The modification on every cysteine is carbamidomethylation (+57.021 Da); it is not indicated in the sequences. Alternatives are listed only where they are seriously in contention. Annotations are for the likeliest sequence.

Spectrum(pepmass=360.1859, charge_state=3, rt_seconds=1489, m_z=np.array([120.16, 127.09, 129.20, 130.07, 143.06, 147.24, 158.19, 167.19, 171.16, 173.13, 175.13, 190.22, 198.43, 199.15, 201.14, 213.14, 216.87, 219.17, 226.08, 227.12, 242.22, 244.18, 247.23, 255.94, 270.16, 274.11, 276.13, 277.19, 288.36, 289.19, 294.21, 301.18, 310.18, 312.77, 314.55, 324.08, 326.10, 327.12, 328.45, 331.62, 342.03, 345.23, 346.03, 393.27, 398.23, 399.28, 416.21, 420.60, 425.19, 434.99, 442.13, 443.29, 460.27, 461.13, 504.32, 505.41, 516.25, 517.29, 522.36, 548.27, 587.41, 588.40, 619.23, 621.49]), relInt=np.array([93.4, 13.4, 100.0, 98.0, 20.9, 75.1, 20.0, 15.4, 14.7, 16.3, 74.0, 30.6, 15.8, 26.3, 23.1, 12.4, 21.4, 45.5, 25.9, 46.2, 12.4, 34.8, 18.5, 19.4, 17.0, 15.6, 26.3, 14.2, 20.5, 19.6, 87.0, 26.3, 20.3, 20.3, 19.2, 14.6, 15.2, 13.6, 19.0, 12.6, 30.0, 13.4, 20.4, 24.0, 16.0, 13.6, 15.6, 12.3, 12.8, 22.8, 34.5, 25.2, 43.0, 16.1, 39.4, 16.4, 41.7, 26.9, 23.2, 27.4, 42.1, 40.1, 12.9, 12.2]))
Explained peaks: {"147.24": "y1 +K", "294.21": "y2 +F", "393.27": "y3 +V", "522.36": "y4 +E", "310.18": "y5++ +P", "244.18": "b2 +KD", "460.27": "b4 +DT", "129.20": "y1-H2O", "227.12": "b2-NH3", "120.16": "immonium F", "461.13": "b4 13C"}
Call: KDDTPEVFK
Chance of being right: 99%
Formula: C48H75N11O17
Calculated mass: 1077.5342 Da
Precursor error: +1.5 ppm
Intensity explained: 31%
Protein match: Adenylate kinase (adk, A9W4R9)
Residues: 140-148
Organism: Methylorubrum extorquens
Order taken from the database: K1-D2, D3-T4

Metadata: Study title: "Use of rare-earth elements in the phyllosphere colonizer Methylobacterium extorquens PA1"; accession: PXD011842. The material is from Methylorubrum extorquens PA1. Sample conditions: strain: PA1; material: bacterial cells. The protein sample was treated with trypsin for digestion. Acquisition details: instrument Orbitrap Fusion, fragmentation HCD. Fragment tolerance: 0.5 m/z.